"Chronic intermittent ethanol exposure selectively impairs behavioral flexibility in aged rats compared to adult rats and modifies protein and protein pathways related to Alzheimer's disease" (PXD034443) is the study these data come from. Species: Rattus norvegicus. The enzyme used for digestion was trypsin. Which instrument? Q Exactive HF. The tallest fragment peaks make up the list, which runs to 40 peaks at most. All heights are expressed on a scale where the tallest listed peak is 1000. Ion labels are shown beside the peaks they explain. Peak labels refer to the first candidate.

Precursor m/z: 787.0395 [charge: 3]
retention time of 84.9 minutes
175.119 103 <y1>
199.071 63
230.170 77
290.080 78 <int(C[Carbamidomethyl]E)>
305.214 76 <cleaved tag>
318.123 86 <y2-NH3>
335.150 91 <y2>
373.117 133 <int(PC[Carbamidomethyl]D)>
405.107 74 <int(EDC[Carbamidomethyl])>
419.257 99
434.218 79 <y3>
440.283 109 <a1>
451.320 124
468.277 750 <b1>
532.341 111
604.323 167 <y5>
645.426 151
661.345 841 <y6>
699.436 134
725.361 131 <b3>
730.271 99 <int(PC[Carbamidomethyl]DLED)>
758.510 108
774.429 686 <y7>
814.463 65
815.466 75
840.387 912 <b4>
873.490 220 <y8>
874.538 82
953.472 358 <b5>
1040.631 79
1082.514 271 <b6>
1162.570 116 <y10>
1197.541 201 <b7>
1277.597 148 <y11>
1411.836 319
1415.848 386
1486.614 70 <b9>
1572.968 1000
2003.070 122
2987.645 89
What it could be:
* [TMTpro]-YPC[Carbamidomethyl]DLEDC[Carbamidomethyl]EVLGGLVC[Carbamidomethyl]R, near certain, 99%
Molecular formula: C93[13C]7H160N24[15N]2O33S3 | Calculated mass: 2358.0979 Da | Precursor mass error: -0.5 ppm | Share of listed intensity explained: 65% | Bond coverage: 13 of 16 | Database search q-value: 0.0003 | Taxon: Rattus norvegicus | Observed mass: 2358.097 Da | Order not fixed by the main ion series: P2-C3, C8-E9, G13-L14